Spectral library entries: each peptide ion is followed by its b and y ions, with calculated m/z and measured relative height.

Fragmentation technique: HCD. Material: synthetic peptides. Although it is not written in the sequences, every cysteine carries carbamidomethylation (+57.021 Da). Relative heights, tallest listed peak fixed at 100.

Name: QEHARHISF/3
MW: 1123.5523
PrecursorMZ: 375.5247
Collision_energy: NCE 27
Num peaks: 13
166.086 100 y1
253.118 45 y2
258.108 3 b2
380.186 18 b6++
434.233 10 y7++
436.728 5 b7++
480.244 13 b8++
498.754 4 y8++
503.261 2 y4
622.306 4 b5
659.362 3 y5
730.399 6 y6
759.365 13 b6

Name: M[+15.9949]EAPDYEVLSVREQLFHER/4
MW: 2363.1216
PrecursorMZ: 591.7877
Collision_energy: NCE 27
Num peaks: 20
175.119 3 y1
277.085 20 b2
348.122 29 b3
441.220 5 y3
471.925 12 y11+++
557.791 9 y8++
560.202 9 b5
588.289 5 y4
607.325 12 y9++
650.841 83 y10++
673.009 66 y16+++
696.688 17 y17+++
707.383 100 y11++
723.265 12 b6
756.918 49 y12++
821.439 15 y13++
852.308 22 b7
902.971 9 y14++
951.376 6 b8
960.484 11 y15++

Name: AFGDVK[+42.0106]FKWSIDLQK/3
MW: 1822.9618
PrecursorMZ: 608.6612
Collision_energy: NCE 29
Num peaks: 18
147.113 4 y1
219.113 11 b2
275.171 3 y2
276.134 1 b3
388.255 5 y3
503.282 3 y4
509.290 1 y8++
582.824 2 y9++
616.366 3 y5
667.877 9 y10++
703.398 6 y6
717.411 14 y11++
774.925 8 y12++
803.435 100 y13++
876.970 12 y14++
889.478 9 y7
1017.573 4 y8
1164.641 5 y9

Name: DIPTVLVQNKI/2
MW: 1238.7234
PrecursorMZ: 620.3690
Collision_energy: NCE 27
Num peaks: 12
229.118 5 b2
260.197 1 y2
374.240 2 y3
502.298 4 y4
506.314 100 y9++
526.287 1 b5
601.367 6 y5
639.371 1 b6
714.451 8 y6
813.519 5 y7
914.567 4 y8
1011.620 12 y9